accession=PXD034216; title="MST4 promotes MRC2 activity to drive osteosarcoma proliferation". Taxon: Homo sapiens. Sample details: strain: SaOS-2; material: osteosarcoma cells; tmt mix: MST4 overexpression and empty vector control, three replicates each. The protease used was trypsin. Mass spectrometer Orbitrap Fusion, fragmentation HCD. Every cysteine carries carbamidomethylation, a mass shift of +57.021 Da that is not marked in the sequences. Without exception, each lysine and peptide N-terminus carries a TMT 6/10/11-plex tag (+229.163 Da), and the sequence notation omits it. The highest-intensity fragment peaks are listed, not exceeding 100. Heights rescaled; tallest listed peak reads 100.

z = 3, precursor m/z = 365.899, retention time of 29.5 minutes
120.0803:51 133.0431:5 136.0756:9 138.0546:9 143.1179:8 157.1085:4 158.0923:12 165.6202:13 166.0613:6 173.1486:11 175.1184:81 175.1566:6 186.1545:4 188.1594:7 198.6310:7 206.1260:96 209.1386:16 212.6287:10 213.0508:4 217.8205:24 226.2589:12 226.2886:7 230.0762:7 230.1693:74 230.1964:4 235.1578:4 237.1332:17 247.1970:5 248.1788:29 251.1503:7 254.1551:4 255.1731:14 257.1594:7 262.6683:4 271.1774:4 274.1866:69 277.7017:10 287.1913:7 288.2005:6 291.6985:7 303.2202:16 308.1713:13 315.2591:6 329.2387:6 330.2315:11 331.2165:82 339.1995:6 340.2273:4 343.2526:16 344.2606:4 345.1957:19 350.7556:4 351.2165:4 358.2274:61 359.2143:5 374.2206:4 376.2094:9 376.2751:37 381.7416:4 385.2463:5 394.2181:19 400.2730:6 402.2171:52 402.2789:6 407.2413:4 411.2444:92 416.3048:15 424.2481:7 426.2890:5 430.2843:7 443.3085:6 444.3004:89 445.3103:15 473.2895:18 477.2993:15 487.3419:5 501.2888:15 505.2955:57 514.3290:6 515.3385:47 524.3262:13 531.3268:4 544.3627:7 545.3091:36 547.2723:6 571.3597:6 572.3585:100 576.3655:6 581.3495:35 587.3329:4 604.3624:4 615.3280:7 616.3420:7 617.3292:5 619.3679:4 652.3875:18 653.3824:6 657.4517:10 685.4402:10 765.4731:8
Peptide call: TLAGLHVR (99%)
Modified residues: only the fixed ones
Calculated mass: 1094.6763 Da
Backbone bonds with an ion: 7 of 7
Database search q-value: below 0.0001
Protein match: E3 ubiquitin-protein ligase UBR1 (UBR1, Q8IWV7)
Taxon: Homo sapiens
Stretches of unproven order: none
Peak assignments: 157.1085: y1-18, 158.0923: y1-17, 175.1184: y1, 206.1260: y3^2+, 209.1386: int. HV-28, 230.1693: intact tag, 237.1332: int. HV, 251.1503: int. LH, 254.1551: y4-17^2+, 257.1594: y2-17, 262.6683: y4^2+, 274.1866: y2, 303.2202: a1, 308.1713: int. GLH, 331.2165: b1, 394.2181: y3-17, 407.2413: int. GLHV, 411.2444: y3, 416.3048: a2, 426.2890: b2-18, 444.3004: b2, 487.3419: a3, 515.3385: b3, 524.3262: y4, 544.3627: a4, 572.3585: b4, 581.3495: y5, 652.3875: y6, 657.4517: a5, 685.4402: b5, 765.4731: y7